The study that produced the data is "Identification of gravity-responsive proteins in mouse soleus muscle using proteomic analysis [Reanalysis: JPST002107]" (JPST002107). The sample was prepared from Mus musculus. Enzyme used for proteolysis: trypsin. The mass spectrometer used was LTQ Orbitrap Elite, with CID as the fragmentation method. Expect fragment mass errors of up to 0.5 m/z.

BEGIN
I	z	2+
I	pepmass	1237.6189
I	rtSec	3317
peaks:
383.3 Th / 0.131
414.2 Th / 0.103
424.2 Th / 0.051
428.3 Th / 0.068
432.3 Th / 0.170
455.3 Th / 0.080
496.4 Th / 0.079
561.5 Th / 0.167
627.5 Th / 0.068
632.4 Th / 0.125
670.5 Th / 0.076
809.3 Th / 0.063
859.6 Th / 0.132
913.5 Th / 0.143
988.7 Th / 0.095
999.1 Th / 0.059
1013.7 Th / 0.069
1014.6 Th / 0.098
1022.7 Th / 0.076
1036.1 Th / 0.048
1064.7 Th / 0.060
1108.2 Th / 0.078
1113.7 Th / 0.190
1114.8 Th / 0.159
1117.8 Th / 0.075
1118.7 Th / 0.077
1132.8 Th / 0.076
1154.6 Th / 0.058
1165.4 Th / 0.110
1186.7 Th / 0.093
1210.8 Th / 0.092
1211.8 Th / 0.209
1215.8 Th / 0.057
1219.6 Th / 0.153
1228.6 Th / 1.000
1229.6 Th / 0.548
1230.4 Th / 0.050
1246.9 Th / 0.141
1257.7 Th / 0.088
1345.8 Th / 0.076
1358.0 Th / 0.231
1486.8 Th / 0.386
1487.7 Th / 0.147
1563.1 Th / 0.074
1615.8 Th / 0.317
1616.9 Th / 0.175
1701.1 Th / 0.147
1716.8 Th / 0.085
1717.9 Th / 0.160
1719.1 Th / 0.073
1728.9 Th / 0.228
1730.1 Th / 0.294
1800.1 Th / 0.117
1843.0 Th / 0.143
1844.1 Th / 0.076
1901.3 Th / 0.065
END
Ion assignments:
432.3	y4
561.5	y5
632.4	y6
859.6	y8
988.7	y9
1117.8	y10
1246.9	y11
1717.9	y15
414.2	b3
913.5	b7
1113.7	b9
1486.8	b12
1615.8	b13
1728.9	b14
1843.0	b15
1210.8	b10-H2O
1114.8	b9 isotope
1487.7	b12 isotope
1616.9	b13 isotope
1719.1	y15 isotope
1730.1	b14 isotope
1844.1	b15 isotope
Putative IDs: {"IK[Carbamyl]ELTERAEDEEEINAELTAK": "70%", "[Carbamyl]-IKELTERAEDEEEINAELTAK": "20%"}
These differ only in where the modification sits.
Protein match: Myosin-4 (Myh4, Q5SX39)
Position in protein: 923-943
Taxon: Mus musculus
Measured neutral mass: 2473.223 Da